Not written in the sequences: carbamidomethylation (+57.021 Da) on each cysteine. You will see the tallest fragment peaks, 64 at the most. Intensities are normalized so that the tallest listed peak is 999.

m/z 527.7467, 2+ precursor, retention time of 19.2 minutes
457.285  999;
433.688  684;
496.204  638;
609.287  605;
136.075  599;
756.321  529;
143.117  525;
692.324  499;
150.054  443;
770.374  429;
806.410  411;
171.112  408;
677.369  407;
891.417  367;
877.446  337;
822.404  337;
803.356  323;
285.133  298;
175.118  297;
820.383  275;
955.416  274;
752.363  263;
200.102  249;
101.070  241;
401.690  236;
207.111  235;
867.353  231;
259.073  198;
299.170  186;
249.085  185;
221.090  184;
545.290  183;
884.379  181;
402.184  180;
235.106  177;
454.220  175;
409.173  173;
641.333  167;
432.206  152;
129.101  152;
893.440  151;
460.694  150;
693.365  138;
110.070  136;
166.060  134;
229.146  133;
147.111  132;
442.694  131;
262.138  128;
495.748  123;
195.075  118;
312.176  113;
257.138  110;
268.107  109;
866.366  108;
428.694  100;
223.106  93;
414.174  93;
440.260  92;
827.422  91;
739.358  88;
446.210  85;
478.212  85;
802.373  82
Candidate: VAQM[+15.9949]LSM[+15.9949]DK
Probability: 99%
Runners-up: none close
Elemental formula: C42H75N11O16S2 | Precursor mass error: -4.4 ppm | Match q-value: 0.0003 | Protein match: Protein kinase domain-containing protein (Fjoh_0062, A5FNW3) | Residues: 69-77 | Organism: Flavobacterium johnsoniae | Precursor neutral mass: 1053.479 Da | Order not shown by the fragments: none
Labelled peaks:
ion	m/z
y7-H2O^2+	433.688
y4	496.204
y5	609.287
y6	756.321
a2	143.117
y6-CH4SO	692.324
b2	171.112
y8-CH4SO	891.417
y7-CH4SO	820.383
y8	955.416
Imm-Q	101.070
y7-NH3	867.353
b3	299.170
y5-CH4SO	545.290
y7	884.379
y3	409.173
y4-CH4SO	432.206
y1-H2O	129.101
y1	147.111
y7^2+	442.694
y2	262.138
p-CH4SO^2+	495.748
y7-H2O	866.366
y8-CH4SO^2+	446.210
y8^2+	478.212

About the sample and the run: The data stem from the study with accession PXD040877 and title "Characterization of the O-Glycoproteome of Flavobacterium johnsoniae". This sample is of Flavobacterium johnsoniae UW101 origin. Recorded for this sample: strain: UW101; material: soluble fraction; extract: SDS-PAGE gel bands, trypsin digest. The digesting enzyme was trypsin. The mass spectrometer was Orbitrap Fusion Lumos.